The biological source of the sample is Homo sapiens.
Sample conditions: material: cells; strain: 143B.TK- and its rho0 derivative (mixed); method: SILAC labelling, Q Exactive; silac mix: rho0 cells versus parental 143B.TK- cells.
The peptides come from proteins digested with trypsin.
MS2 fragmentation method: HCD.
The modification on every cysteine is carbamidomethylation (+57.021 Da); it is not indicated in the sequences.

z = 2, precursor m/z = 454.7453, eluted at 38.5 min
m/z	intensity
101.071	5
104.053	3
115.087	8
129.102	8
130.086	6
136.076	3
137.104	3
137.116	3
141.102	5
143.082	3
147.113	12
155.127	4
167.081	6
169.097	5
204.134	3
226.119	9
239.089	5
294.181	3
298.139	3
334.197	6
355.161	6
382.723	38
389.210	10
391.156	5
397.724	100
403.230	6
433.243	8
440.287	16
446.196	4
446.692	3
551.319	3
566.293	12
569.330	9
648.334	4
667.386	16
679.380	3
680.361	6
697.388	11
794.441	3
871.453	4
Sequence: (+43.01)-APQEPPVK (99%)
Modifications: carbamylation on the N-terminus
Chemical formula: C40H65N11O13
Theoretical neutral mass: 907.4763 Da
Matched intensity: 58%
Measured neutral mass: 907.476 Da
Ion assignments: 101.071 (immonium Q), 129.102 (y1-18), 130.086 (y1-17), 147.113 (y1), 226.119 (int PQ), 294.181 (int PPV), 355.161 (int PQE), 389.210 (y7-17^2), 397.724 (y7^2), 440.287 (y4), 551.319 (y5-18), 569.330 (y5), 648.334 (int PQEPPV), 679.380 (y6-18), 680.361 (y6-17), 697.388 (y6), 794.441 (y7)